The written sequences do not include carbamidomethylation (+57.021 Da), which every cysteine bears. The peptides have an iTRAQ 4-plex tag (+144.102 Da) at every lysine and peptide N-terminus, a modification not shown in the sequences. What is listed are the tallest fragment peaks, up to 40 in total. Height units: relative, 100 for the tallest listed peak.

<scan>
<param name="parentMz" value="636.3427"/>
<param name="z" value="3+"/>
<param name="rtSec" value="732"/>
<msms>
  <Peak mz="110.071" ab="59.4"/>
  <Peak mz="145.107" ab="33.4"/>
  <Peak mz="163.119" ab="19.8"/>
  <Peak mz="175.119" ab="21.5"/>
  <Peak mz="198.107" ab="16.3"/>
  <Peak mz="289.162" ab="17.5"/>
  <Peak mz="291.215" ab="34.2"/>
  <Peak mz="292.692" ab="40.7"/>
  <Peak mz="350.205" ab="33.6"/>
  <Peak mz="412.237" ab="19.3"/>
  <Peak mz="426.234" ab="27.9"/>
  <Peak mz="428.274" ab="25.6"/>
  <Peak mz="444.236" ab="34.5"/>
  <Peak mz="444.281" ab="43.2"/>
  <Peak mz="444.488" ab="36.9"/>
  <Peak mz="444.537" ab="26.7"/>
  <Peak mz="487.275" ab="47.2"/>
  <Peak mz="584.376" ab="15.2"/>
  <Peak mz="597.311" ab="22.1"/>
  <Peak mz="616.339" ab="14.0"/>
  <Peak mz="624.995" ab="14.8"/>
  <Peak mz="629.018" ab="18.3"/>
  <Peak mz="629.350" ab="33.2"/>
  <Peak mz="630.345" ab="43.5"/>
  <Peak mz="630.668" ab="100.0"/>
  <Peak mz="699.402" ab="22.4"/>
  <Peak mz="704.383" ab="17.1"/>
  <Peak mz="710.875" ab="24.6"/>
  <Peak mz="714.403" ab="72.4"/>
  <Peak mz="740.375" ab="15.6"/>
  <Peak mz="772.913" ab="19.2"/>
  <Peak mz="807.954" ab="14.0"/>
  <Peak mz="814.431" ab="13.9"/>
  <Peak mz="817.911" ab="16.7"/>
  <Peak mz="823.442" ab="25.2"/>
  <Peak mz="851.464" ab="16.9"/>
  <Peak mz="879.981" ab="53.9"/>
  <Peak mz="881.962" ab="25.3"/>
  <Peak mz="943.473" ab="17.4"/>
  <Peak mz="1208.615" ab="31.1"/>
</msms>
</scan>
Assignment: RADVQHLEDDRHK (99%)
Modified residues: only the fixed ones
Elemental formula: C74[13C]6H131N27[15N]2O25
Precursor mass error: +2.6 ppm
Explained intensity: 52%
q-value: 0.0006
Protein match: Centrosomal protein of 55 kDa (CEP55, Q53EZ4)
Neutral mass: 1906.006 Da
Residues the ladder does not order: R1-D3, V4-Q5
What each peak is: y1 = 291.215 | y2 = 428.274 | y3 = 584.376 | y3++ = 292.692 | y4 = 699.402 | y4++ = 350.205 | y5 = 814.431 | y6 = 943.473 | y8++ = 597.311 | y10++ = 710.875 | b3 = 487.275 | b5 = 714.403 | b6 = 851.464 | b6++ = 426.234 | b9 = 1208.615 | b11++ = 740.375 | precursor-NH3+++ = 630.668 | imm(H) = 110.071

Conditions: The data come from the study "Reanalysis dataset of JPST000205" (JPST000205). The sample material stems from Homo sapiens. Sample details: strain: HCT116; material: cells; health: colorectal cancer; itraq mix: metastatic clone (116, 117) vs non-metastatic parent clone (114, 115). Proteins were cut into peptides with trypsin. The instrument used was LTQ Orbitrap Velos.